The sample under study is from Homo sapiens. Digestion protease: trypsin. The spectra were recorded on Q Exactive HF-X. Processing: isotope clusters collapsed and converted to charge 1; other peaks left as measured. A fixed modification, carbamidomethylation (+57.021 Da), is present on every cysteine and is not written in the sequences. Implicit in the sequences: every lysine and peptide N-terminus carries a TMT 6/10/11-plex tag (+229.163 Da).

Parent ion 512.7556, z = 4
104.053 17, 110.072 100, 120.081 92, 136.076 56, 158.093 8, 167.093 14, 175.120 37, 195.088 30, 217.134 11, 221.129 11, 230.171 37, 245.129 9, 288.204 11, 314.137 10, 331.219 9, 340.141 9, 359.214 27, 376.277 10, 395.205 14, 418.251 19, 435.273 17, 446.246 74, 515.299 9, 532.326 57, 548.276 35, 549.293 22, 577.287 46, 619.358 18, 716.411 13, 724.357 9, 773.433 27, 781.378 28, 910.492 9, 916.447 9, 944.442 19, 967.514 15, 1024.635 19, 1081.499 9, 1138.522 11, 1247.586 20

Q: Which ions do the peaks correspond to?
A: 104.053 is imm(M) | 110.072 is imm(H) | 120.081 is imm(F) | 136.076 is imm(Y) | 158.093 is y1-NH3 | 167.093 is internal-HG-CO | 175.120 is y1 | 195.088 is internal-HG | 217.134 is internal-PF-CO | 230.171 is cleaved tag | 245.129 is internal-PF | 288.204 is y2 | 331.219 is a1 | 359.214 is b1 | 418.251 is a2 | 435.273 is y3 | 446.246 is b2 | 515.299 is y4-NH3 | 532.326 is y4 | 549.293 is a3 | 577.287 is b3 | 619.358 is y5 | 716.411 is y6 | 724.357 is b4 | 773.433 is y7 | 781.378 is b5 | 910.492 is y8 | 916.447 is a6 | 944.442 is b6 | 967.514 is y9 | 1081.499 is b7 | 1138.522 is b8

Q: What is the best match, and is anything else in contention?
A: ESMFGYHGHGPSPFLR
Chance of being right: 0.99

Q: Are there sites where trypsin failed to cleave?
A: Missed cleavages: none.

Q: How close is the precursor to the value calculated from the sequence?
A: theoretical_mz=512.7557; error=-0.2 ppm.

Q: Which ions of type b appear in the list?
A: b1, b2, b3, b4, b5, b6, b7 and b8.

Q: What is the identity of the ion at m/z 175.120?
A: The peak at m/z 175.120 comes from y1, that is, the last residue (R), charge 1+.